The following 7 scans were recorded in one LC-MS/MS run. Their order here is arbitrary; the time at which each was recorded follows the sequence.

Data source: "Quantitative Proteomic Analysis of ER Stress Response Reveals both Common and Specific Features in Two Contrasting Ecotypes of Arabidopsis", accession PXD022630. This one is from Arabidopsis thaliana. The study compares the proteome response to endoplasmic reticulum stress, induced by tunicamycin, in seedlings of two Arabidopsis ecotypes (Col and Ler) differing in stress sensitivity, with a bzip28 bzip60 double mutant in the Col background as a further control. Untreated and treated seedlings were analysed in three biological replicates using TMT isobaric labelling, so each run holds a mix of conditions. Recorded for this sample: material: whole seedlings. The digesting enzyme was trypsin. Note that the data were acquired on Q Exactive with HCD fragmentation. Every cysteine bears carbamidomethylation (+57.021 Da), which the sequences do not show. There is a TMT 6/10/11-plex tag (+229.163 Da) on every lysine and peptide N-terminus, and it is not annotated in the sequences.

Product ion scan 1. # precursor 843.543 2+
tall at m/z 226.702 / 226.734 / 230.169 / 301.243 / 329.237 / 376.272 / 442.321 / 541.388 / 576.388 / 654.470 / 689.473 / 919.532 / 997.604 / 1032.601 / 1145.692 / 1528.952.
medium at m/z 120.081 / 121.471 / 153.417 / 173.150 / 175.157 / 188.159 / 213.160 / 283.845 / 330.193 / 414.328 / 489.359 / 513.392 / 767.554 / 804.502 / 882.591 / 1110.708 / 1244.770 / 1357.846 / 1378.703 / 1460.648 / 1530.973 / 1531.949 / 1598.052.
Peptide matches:
1. VLVLLDDLSLK, very strong, 99%
Annotation: y1 +K 376.27, y2 +L 489.36, y3 +S 576.39, y4 +L 689.47, y5 +D 804.50, y6 +D 919.53, y7 +L 1032.60, y8 +L 1145.69, y9 +V 1244.77, y10 +L 1357.85, b1 +V 329.24, b2 +L 442.32, b3 +V 541.39, b4 +L 654.47, b5 +L 767.55, b6 +D 882.59, b7 +D 997.60, b8 +L 1110.71, a1 301.24, a2 414.33, a3 513.39, int. LV 213.16, whole tag 230.17
Eluted at 58.0 min

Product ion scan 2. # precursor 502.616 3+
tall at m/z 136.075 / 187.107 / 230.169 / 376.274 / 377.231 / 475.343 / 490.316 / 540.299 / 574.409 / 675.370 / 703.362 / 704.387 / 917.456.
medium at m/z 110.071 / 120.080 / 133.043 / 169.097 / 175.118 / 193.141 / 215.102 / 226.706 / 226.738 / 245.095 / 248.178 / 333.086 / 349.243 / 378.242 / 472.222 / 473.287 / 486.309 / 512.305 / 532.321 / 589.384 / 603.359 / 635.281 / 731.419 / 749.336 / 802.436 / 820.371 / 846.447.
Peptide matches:
1. FYYVDVNK, very strong, 99%
Annotation: y1 +K 376.27, y2 +N 490.32, y3 +V 589.38, b2 +FY 540.30, b3 +Y 703.36, b4 +V 802.44, b5 +D 917.46, y2-NH3 473.29, a1 349.24, a2 512.31, a3 675.37, int. VD-CO 187.11, int. VD 215.10, immonium F 120.08, immonium Y 136.08, whole tag 230.17
Eluted at 29.9 min

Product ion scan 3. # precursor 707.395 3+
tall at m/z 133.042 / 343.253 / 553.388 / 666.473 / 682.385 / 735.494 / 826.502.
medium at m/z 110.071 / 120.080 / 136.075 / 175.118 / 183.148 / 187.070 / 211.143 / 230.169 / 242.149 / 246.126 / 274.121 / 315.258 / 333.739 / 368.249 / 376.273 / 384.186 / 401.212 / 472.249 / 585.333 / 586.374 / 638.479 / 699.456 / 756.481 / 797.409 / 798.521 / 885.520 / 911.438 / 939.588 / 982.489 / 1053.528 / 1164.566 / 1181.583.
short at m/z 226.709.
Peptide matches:
1. IPLLCIQAANDPIAPER, very strong, 99%
Annotation: y1 +R 175.12, y3 +PE 401.21, y4 +A 472.25, y5 +I 585.33, y6 +P 682.39, y7 +D 797.41, y9 +AN 982.49, y10 +A 1053.53, y11 +Q 1181.58, b1 +I 343.25, b3 +PL 553.39, b4 +L 666.47, b5 +C 826.50, b6 +I 939.59, y3-NH3 384.19, y11-NH3 1164.57, a1 315.26, a4 638.48, int. PL-CO 183.15, int. PL 211.14, int. IQ 242.15, int. LC-CO 246.13, int. LC 274.12, immonium C(cam) 133.04, whole tag 230.17
Eluted at 43.5 min

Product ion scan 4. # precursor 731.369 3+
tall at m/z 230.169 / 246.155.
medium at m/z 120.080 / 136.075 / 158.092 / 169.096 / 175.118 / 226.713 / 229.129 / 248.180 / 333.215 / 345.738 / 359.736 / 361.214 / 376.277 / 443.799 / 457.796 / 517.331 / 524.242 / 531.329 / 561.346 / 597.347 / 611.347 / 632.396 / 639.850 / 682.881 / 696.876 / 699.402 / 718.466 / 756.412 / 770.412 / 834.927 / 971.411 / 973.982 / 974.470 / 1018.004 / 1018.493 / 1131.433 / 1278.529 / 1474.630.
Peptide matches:
1. MKPVFCGNFEYDAR, very strong, 99%
Annotation: y1 +R 175.12, y2 +A 246.16, y4 +YD 524.24, y8 971.41, y9 +C 1131.43, y10 +F 1278.53, y12 +PV 1474.63, b1 +M 361.21, b2 +K 718.47, b2++ 359.74, b4++ +PV 457.80, b5++ +F 531.33, b6++ +C 611.35, b7++ +G 639.85, b8++ +N 696.88, b9++ +F 770.41, b10++ +E 834.93, b12++ +YD 973.98, y1-NH3 158.09, y2-NH3 229.13, a1 333.22, immonium F 120.08, immonium Y 136.08, whole tag 230.17, b12++ M+1 974.47
Eluted at 27.6 min

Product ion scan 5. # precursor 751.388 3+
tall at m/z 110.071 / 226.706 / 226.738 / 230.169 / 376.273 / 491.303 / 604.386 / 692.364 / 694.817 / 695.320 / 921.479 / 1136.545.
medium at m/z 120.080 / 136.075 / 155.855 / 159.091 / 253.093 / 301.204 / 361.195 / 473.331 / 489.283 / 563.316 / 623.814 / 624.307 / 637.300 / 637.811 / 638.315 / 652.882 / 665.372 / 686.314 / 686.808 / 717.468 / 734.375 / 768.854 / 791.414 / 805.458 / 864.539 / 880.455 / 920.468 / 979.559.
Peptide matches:
1. FWELDTDHDFLIDK, very strong, 99%
Annotation: y1 +K 376.27, y2 +D 491.30, y3 +I 604.39, y4 +L 717.47, y5 +F 864.54, y6 +D 979.56, b2 +FW 563.32, b3 +E 692.36, b5 +LD 920.47, b7 +TD 1136.55, b8++ +H 637.30, b9++ +D 694.82, int. DH 253.09, immonium H 110.07, immonium F 120.08, immonium W 159.09, whole tag 230.17, b8++ M+1 637.81, b8++ M+2 638.32
Eluted at 44.4 min

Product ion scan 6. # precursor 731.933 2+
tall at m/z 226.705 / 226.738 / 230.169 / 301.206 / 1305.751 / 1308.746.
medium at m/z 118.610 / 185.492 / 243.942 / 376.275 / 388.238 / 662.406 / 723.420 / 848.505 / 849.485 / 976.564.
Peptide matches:
1. ASVQSVSAQK, very strong, 99%
Annotation: y1 +K 376.28, y4 +SAQ 662.41, y6 +SV 848.51, y7 +Q 976.56, b1 +A 301.21, b2 +S 388.24, parent-NH3++ 723.42, whole tag 230.17
Eluted at 10.1 min

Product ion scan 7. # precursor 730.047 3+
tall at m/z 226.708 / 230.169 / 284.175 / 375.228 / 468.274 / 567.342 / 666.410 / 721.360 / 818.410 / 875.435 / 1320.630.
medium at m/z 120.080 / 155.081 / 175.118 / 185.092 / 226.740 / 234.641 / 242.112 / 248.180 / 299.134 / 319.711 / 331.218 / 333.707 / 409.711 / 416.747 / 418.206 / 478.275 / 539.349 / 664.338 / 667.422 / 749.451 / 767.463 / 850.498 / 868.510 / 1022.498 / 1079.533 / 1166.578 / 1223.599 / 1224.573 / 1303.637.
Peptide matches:
1. THVVTTPGSGFGPGGEGFVR, very strong, 99%
Annotation: y1 +R 175.12, y4 +GFV 478.28, y6 +GE 664.34, y7 +G 721.36, y8 +P 818.41, y8++ 409.71, y9 +G 875.44, y10 +F 1022.50, y11 +G 1079.53, y14 +PGS 1320.63, b1 +T 331.22, b2 +H 468.27, b2++ 234.64, b3 +V 567.34, b3++ 284.18, b4 +V 666.41, b4++ 333.71, b5 +T 767.46, b6 +T 868.51, b5-H2O 749.45, b5-H2O++ 375.23, b6-H2O 850.50, a3 539.35, int. PG 155.08, int. PGS 242.11, int. PGSG 299.13, immonium F 120.08, whole tag 230.17, b4 M+1 667.42
Eluted at 21.0 min